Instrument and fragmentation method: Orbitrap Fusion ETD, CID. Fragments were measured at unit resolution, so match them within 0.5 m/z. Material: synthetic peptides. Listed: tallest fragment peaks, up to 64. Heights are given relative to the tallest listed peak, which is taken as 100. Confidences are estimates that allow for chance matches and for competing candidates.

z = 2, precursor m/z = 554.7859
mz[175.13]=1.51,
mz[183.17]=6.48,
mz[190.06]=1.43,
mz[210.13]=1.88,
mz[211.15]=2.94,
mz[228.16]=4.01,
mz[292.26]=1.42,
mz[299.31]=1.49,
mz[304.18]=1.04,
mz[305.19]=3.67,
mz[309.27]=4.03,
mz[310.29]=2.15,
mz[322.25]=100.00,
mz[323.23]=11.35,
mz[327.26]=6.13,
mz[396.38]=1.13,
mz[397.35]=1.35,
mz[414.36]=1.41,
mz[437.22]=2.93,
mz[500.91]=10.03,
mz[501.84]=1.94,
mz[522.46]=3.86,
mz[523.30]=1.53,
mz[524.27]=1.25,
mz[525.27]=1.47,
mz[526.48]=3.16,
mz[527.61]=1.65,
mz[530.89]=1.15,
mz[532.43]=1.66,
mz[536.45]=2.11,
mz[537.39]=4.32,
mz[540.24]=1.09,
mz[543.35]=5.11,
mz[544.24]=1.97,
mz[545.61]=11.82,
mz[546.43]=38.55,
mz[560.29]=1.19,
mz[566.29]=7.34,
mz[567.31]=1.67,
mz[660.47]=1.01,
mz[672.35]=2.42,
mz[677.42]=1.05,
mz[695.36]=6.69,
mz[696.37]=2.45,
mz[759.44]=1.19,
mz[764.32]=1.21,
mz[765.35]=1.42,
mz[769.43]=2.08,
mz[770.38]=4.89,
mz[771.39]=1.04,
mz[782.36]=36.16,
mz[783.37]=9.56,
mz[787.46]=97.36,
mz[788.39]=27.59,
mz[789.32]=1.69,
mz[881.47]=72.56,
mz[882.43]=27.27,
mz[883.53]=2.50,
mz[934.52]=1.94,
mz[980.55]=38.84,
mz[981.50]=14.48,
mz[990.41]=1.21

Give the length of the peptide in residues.
9 amino acid residues.

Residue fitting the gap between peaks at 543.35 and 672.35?
Gap 129.00: glutamate (E), residue mass 129.04.

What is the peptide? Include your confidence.
KVVSEEDFR - high, 99%

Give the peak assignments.
y2 322.25
y3 437.22
y4 566.29
y5 695.36
y6 782.36
y7 881.47
y8 980.55
b2 228.16
b3 327.26
b5 543.35
b6 672.35
b7 787.46
y2-NH3 305.19
b2-NH3 211.15
b3-H2O 309.27
b5-NH3 526.48
b7-H2O 769.43
b7-NH3 770.38
parent-H2O++ 545.61
b5 13C 544.24
y4 13C 567.31
y5 13C 696.37
b7-NH3 13C 771.39
y6 13C 783.37
b7 13C 788.39
y7 13C 882.43
y8 13C 981.50

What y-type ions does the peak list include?
y2, y3, y4, y5, y6, y7 and y8.

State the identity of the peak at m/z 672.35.
The peak at m/z 672.35 belongs to b6, i.e. the first 6 residues (KVVSEE), charge 1+.

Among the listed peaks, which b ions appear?
b2, b3, b5, b6 and b7.